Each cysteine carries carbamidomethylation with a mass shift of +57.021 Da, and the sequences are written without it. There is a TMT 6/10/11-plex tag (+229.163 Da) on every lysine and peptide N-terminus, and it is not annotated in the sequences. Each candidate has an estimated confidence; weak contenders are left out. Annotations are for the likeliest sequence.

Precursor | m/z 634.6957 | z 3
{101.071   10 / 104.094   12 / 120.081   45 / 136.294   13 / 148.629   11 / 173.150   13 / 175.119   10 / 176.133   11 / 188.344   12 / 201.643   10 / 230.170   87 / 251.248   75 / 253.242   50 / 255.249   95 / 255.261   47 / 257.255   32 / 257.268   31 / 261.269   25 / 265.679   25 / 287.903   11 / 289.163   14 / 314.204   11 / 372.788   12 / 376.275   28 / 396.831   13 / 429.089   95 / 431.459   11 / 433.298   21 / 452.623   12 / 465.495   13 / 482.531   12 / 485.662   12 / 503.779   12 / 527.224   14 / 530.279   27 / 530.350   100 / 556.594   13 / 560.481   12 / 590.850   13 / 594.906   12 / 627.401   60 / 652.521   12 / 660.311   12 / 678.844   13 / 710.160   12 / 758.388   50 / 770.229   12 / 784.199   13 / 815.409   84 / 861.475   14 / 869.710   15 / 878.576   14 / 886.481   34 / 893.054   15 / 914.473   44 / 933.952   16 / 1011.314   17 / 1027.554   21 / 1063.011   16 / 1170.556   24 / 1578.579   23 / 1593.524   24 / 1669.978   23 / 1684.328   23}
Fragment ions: [(120.081, "imm F"), (230.170, "cleaved tag"), (265.679, "y3 2+"), (314.204, "y4 2+"), (376.275, "y1"), (433.298, "y2"), (530.279, "b3"), (530.350, "y3"), (627.401, "y4"), (758.388, "b5"), (815.409, "b6"), (886.481, "a7"), (914.473, "b7"), (1027.554, "b8")]
Assignment: EGNIDGVLFTPPGK [0.99]
PTMs: only the fixed ones | Chemical formula: C81[13C]8H142N18[15N]2O25 | Precursor error: -0.6 ppm | Bonds covered: 9 of 13 | Source protein: Acyl-coenzyme A thioesterase 1-like (A0A3Q2CSJ8) | Location: 164-177 | Observed mass: 1901.065 Da | Order not fixed by the main ion series: E1-N3, I4-D5, F9-T10

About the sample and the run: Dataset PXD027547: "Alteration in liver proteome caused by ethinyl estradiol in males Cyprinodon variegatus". The sample was prepared from Cyprinodon variegatus. Sample details: run type: fraction series; material: liver; sex: male; TMT mix: 5 ethinyl estradiol 100 ng/L pools and 5 solvent control (DMSO) pools; time: 7 days exposure. Digestion protease: trypsin. Spectrometer: LTQ Orbitrap Elite.